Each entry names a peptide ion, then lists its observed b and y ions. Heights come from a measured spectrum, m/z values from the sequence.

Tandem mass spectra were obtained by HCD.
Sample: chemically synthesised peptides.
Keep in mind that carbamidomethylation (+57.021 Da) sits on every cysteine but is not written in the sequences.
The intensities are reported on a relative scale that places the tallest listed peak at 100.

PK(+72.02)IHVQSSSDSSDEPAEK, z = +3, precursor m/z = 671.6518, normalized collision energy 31
mz[444.245] = 100 (y4) | mz[548.319] = 85 (b4) | mz[388.227] = 69 (b6(2+)) | mz[647.388] = 65 (b5) | mz[576.288] = 61 (b10(2+)) | mz[147.113] = 58 (y1) |
mz[862.379] = 56 (y8) | mz[1064.438] = 52 (y10) | mz[1238.502] = 34 (y12) | mz[276.155] = 32 (y2) | mz[775.347] = 31 (y7) | mz[977.406] = 27 (y9) |
mz[573.288] = 27 (y5) | mz[274.663] = 26 (b4(2+)) | mz[411.260] = 25 (b3) | mz[1151.470] = 24 (y11) | mz[720.834] = 23 (b13(2+)) | mz[431.743] = 22 (b7(2+)) |
mz[775.446] = 20 (b6) | mz[298.176] = 20 (b2) | mz[688.315] = 17 (y6) | mz[475.259] = 17 (b8(2+)) | mz[324.197] = 16 (b5(2+)) | mz[388.177] = 14 (y7(2+)) |
mz[347.193] = 12 (y3) | mz[869.400] = 11 (b16(2+)) | mz[619.804] = 8 (b11(2+)) | mz[949.510] = 6 (b8) | mz[518.775] = 5 (b9(2+)) | mz[683.784] = 4 (y13(2+)) |
mz[862.478] = 3 (b7) | mz[431.693] = 2 (y8(2+)) | mz[833.881] = 2 (b15(2+)) | mz[785.355] = 2 (b14(2+)) | mz[1465.629] = 1 (y14) | mz[532.723] = 1 (y10(2+)) |
mz[933.921] = 1 (b17(2+)) | mz[1440.660] = 1 (b13)

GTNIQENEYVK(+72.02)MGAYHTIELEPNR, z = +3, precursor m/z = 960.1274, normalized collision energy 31
mz[386.203] = 100 (b4) | mz[273.119] = 83 (b3) | mz[865.930] = 76 (y14(2+)) | mz[175.119] = 66 (y1) | mz[757.384] = 61 (y6) | mz[159.076] = 43 (b2) |
mz[1399.696] = 42 (y12) | mz[628.341] = 35 (y5) | mz[1108.575] = 32 (y9) | mz[515.257] = 28 (y4) | mz[514.262] = 26 (b5) | mz[804.372] = 25 (b14(2+)) |
mz[915.464] = 24 (y15(2+)) | mz[996.996] = 21 (y16(2+)) | mz[1530.737] = 19 (y13) | mz[886.390] = 18 (b8) | mz[765.872] = 14 (y13(2+)) | mz[643.305] = 12 (b6) |
mz[1183.060] = 11 (y19(2+)) | mz[1342.675] = 11 (y11) | mz[379.196] = 10 (y6(2+)) | mz[1829.921] = 9 (y15) | mz[636.323] = 7 (y10(2+)) | mz[1271.638] = 5 (y10) |
mz[1118.539] = 5 (y18(2+)) | mz[1303.631] = 4 (y21(2+)) | mz[971.516] = 3 (y8) | mz[1730.853] = 2 (y14) | mz[554.791] = 2 (y9(2+))

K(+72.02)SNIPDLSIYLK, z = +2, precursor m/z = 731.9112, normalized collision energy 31
mz[948.540] = 100 (y8) | mz[402.198] = 84 (b3) | mz[288.155] = 50 (b2) | mz[515.282] = 45 (b4) | mz[147.113] = 29 (y1) | mz[423.260] = 21 (y3) |
mz[623.376] = 14 (y5) | mz[1175.667] = 10 (y10) | mz[364.185] = 8 (b6(2+)) | mz[1262.699] = 8 (y11) | mz[426.247] = 7 (y7(2+)) | mz[851.487] = 6 (y7) |
mz[1061.624] = 5 (y9) | mz[536.344] = 5 (y4) | mz[736.460] = 5 (y6) | mz[927.478] = 5 (b8) | mz[531.316] = 3 (y9(2+)) | mz[474.774] = 2 (y8(2+)) |
mz[420.727] = 1 (b7(2+)) | mz[1203.626] = 1 (b10)

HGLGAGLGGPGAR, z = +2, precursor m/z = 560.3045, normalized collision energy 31
mz[175.119] = 100 (y1) | mz[246.156] = 24 (y2) | mz[195.088] = 20 (b2) | mz[982.543] = 17 (y12) | mz[812.437] = 11 (y10) | mz[925.521] = 9 (y11) |
mz[514.273] = 9 (y6) | mz[457.252] = 6 (y5) | mz[684.379] = 4 (y8) | mz[436.230] = 3 (b5) | mz[755.416] = 3 (y9) | mz[303.178] = 2 (y3) |
mz[720.379] = 2 (b9) | mz[314.182] = 1 (y7(2+)) | mz[473.249] = 1 (b12(2+)) | mz[663.357] = 1 (b8) | mz[606.336] = 1 (b7) | mz[491.775] = 1 (y12(2+)) |
mz[463.264] = 1 (y11(2+)) | mz[945.490] = 1 (b12) | mz[303.672] = 1 (b7(2+))

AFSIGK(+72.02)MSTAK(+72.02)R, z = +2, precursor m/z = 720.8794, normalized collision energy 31
mz[1022.530] = 100 (y8) | mz[765.392] = 77 (y6) | mz[634.352] = 49 (y5) | mz[306.145] = 43 (b3) | mz[219.113] = 41 (b2) | mz[1222.646] = 24 (y10) |
mz[175.119] = 22 (y1) | mz[965.508] = 22 (y7) | mz[547.320] = 16 (y4) | mz[1135.614] = 15 (y9) | mz[446.272] = 11 (y3) | mz[375.235] = 7 (y2) |
mz[676.366] = 6 (b6) | mz[483.258] = 5 (y7(2+)) | mz[476.250] = 4 (b5) | mz[568.311] = 3 (y9(2+)) | mz[419.229] = 2 (b4) | mz[511.769] = 2 (y8(2+)) |
mz[611.827] = 2 (y10(2+)) | mz[807.407] = 1 (b7) | mz[894.439] = 1 (b8) | mz[1369.714] = 1 (y11) | mz[995.487] = 1 (b9) | mz[498.247] = 1 (b9(2+))

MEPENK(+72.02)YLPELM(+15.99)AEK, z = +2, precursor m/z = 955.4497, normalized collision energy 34
mz[833.407] = 100 (y7) | mz[946.491] = 39 (y8) | mz[1109.555] = 31 (y9) | mz[261.090] = 18 (b2) | mz[494.228] = 17 (y4) | mz[347.193] = 14 (y3) |
mz[607.312] = 13 (y5) | mz[147.113] = 13 (y1) | mz[1423.714] = 11 (y11) | mz[1309.671] = 10 (y10) | mz[652.297] = 6 (b10(2+)) | mz[601.229] = 6 (b5) |
mz[782.357] = 5 (b12(2+)) | mz[1077.492] = 4 (b8) | mz[358.143] = 4 (b3)

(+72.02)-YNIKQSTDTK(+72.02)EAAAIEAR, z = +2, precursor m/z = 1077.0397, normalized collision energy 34
mz[175.119] = 100 (y1) | mz[1123.527] = 51 (b9) | mz[1246.627] = 20 (y11) | mz[463.219] = 19 (b3)

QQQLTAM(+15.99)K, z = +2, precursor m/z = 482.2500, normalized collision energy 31
mz[466.233] = 100 (y4) | mz[365.185] = 55 (y3) | mz[147.113] = 50 (y1) | mz[294.148] = 50 (y2) | mz[579.317] = 45 (y5) | mz[707.376] = 45 (y6) |
mz[257.124] = 34 (b2) | mz[385.183] = 7 (b3) | mz[835.434] = 3 (y7) | mz[233.620] = 3 (y4(2+)) | mz[498.267] = 3 (b4) | mz[817.387] = 3 (b7) |
mz[599.315] = 2 (b5) | mz[670.352] = 2 (b6) | mz[418.221] = 1 (y7(2+)) | mz[290.162] = 1 (y5(2+))

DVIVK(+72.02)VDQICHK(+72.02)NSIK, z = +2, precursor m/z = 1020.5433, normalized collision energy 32
mz[215.103] = 100 (b2) | mz[427.255] = 85 (b4) | mz[147.113] = 74 (y1) | mz[328.187] = 69 (b3) | mz[627.371] = 39 (b5) | mz[347.229] = 28 (y3) |
mz[890.949] = 24 (b14(2+)) | mz[726.440] = 23 (b6) | mz[661.388] = 16 (y5) | mz[260.197] = 14 (y2) | mz[461.272] = 13 (y4) | mz[856.954] = 9 (y13(2+)) |
mz[621.824] = 9 (b10(2+)) | mz[1712.900] = 8 (y13) | mz[1199.620] = 5 (y9) | mz[913.496] = 4 (y14(2+)) | mz[1071.562] = 4 (y8)

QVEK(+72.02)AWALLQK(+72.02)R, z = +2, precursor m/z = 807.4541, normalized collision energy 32
mz[175.119] = 100 (y1) | mz[616.378] = 51 (y4) | mz[986.578] = 36 (y7) | mz[1057.615] = 33 (y8) | mz[503.294] = 25 (y3) | mz[228.134] = 24 (b2) |
mz[375.235] = 21 (y2) | mz[1386.774] = 18 (y10) | mz[729.462] = 17 (y5) | mz[800.499] = 16 (y6) | mz[557.293] = 15 (b4) | mz[357.177] = 15 (b3) |
mz[529.311] = 8 (y8(2+)) | mz[628.330] = 7 (b5) | mz[885.446] = 6 (b7) | mz[1257.731] = 5 (y9) | mz[499.769] = 4 (b8(2+)) | mz[743.425] = 2 (y11(2+)) |
mz[814.409] = 2 (b6) | mz[998.531] = 1 (b8)

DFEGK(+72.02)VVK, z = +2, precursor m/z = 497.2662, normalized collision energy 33
mz[731.430] = 100 (y6) | mz[602.387] = 71 (y5) | mz[147.113] = 47 (y1) | mz[263.103] = 28 (b2) | mz[246.181] = 21 (y2) | mz[345.250] = 14 (y3) |
mz[545.366] = 6 (y4) | mz[748.351] = 2 (b6)

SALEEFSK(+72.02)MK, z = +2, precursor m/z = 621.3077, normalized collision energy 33
mz[970.455] = 100 (y7) | mz[841.412] = 89 (y6) | mz[712.370] = 61 (y5) | mz[565.301] = 44 (y4) | mz[159.076] = 39 (b2) | mz[1083.539] = 31 (y8) |
mz[478.269] = 23 (y3) | mz[147.113] = 22 (y1) | mz[272.160] = 21 (b3) | mz[278.153] = 17 (y2) | mz[401.203] = 6 (b4) | mz[542.273] = 2 (y8(2+)) |
mz[1154.576] = 2 (y9) | mz[764.346] = 2 (b7) | mz[356.689] = 1 (y5(2+)) | mz[421.210] = 1 (y6(2+))

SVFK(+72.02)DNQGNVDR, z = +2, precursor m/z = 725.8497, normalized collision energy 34
mz[917.407] = 100 (y8) | mz[1117.523] = 48 (y9) | mz[802.380] = 47 (y7) | mz[1264.592] = 41 (y10) | mz[560.279] = 33 (y5) | mz[175.119] = 26 (y1) |
mz[187.108] = 23 (b2) | mz[290.146] = 16 (y2) | mz[688.337] = 12 (y6) | mz[389.214] = 9 (y3) | mz[503.257] = 6 (y4) | mz[632.799] = 5 (y10(2+)) |
mz[559.265] = 5 (y9(2+)) | mz[334.176] = 4 (b3) | mz[534.292] = 2 (b4) | mz[649.319] = 1 (b5) | mz[891.421] = 1 (b7)